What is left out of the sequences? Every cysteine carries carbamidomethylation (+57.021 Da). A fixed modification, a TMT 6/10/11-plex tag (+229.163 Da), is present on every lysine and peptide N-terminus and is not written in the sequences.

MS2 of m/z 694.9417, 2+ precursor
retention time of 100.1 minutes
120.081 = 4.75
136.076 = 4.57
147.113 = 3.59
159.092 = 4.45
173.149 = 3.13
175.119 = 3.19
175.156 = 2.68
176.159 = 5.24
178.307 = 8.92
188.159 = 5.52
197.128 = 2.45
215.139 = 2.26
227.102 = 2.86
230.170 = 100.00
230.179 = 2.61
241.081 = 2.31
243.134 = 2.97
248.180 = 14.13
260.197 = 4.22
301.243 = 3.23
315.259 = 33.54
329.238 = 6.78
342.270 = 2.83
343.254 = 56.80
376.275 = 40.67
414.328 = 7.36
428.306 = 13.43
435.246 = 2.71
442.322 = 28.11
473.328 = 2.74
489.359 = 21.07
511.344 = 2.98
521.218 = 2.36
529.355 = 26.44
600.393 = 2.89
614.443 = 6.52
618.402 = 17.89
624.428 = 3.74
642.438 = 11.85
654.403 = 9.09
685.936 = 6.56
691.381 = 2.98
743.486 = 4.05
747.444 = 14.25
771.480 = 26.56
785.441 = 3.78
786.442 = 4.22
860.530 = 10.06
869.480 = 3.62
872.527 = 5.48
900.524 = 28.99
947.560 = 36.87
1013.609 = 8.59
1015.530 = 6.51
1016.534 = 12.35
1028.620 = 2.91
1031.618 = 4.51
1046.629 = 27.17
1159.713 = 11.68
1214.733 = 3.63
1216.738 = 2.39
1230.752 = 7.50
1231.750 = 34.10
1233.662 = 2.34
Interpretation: LVSLEELK
Assignment confidence: 0.99
Modified residues: only the fixed ones
Chemical formula: C58[13C]8H115N11[15N]2O18
Calculated mass: 1387.8692 Da
Matched intensity: 71%
Bond coverage: 7 of 7
Protein's organism: Mus musculus
Neutral mass: 1387.869 Da
Ions assigned: 376.275 -> y1, 489.359 -> y2, 618.402 -> y3, 747.444 -> y4, 860.530 -> y5, 947.560 -> y6, 1046.629 -> y7, 343.254 -> b1, 442.322 -> b2, 529.355 -> b3, 642.438 -> b4, 771.480 -> b5, 900.524 -> b6, 1013.609 -> b7, 600.393 -> y3-H2O, 1028.620 -> y7-H2O, 511.344 -> b3-H2O, 624.428 -> b4-H2O, 315.259 -> a1, 414.328 -> a2, 614.443 -> a4, 743.486 -> a5, 872.527 -> a6, 685.936 -> p-H2O++, 215.139 -> internal LE-CO, 243.134 -> internal LE, 230.170 -> intact tag

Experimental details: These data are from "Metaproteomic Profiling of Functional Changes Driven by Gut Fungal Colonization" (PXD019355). Sample organism: Mus musculus. Recorded for this sample: material: jejunal tissue. Enzyme used for proteolysis: trypsin. Fragmentation was carried out by HCD, with Orbitrap Fusion Lumos as the instrument.